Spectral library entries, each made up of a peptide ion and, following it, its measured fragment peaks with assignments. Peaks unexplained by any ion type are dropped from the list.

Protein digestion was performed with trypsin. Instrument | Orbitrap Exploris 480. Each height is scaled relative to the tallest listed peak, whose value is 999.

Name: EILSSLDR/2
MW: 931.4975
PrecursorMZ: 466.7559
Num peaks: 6
175.119 563 y1
215.139 562 a2
243.134 127 b2
490.262 327 y4
577.294 999 y5
690.378 977 y6
Match confidence: 98%